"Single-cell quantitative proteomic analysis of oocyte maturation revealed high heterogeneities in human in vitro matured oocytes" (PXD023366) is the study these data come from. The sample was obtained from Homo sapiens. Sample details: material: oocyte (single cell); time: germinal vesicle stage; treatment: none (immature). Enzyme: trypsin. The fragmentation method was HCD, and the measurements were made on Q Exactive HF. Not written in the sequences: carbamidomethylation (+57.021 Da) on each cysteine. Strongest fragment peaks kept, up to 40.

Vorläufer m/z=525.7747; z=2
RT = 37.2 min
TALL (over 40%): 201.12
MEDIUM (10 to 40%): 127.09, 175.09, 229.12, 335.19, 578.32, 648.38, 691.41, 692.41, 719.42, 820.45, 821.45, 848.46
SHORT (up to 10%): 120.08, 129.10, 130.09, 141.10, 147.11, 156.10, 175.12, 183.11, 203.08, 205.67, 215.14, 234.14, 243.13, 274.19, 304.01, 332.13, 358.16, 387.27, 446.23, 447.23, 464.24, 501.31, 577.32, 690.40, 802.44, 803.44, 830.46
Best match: AMEAFNLVR, 99%
Chemical formula: C46H75N13O13S | Theoretical neutral mass: 1049.5328 Da | Error: +1.9 ppm | Explained intensity: 27% | Bonds covered: 7 of 8 | Precursor neutral mass: 1049.535 Da | Order not fixed by the main ion series: A1-M2
Peak labels: y1 = 175.12; y2 = 274.19; y3 = 387.27; y4 = 501.31; y5 = 648.38; y6 = 719.42; y7 = 848.46; b2 = 203.08; b3 = 332.13; y7-H2O = 830.46; a2 = 175.09; imm F = 120.08
Likely also present: DLEILETSK (2+), giving y1 = 147.11; b2 = 229.12; y2 = 234.14; y3 = 335.19; b3 = 358.16; y4 = 464.24; y5 = 577.32; y6 = 690.40